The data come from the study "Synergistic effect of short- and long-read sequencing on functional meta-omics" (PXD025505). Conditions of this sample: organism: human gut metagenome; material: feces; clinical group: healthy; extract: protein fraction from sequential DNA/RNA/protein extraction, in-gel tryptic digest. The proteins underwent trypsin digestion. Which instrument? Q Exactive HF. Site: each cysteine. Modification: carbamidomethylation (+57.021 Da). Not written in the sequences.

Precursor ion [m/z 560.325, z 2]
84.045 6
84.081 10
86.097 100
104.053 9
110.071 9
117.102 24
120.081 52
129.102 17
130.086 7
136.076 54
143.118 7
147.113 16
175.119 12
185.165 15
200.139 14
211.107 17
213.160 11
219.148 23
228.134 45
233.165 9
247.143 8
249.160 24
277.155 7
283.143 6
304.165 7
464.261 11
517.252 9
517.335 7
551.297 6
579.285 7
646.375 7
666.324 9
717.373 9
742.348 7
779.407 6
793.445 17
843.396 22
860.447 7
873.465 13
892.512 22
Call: VQVFEGTVLK 99%
Mods: none
Chemical formula: C52H86N12O15
Monoisotopic mass: 1118.6336 Da
Explained intensity: 60%
Bonds covered: 6 of 9
Neutral mass: 1118.635 Da
Residues the ladder does not order: V1-Q2, G6-V8
Interpreted peaks:
m/z 84.05: immonium E-H2O
m/z 84.08: immonium K-NH3
m/z 86.10: immonium L/I
m/z 120.08: immonium F
m/z 129.10: y1-H2O+
m/z 130.09: y1-NH3+
m/z 147.11: y1+
m/z 185.17: internal VL-CO
m/z 200.14: a2+
m/z 211.11: b2-NH3+
m/z 213.16: internal VL
m/z 219.15: internal VF-CO
m/z 228.13: b2+
m/z 247.14: internal VF
m/z 517.34: y5+
m/z 646.38: y6+
m/z 793.45: y7+
m/z 860.45: b8+
m/z 892.51: y8+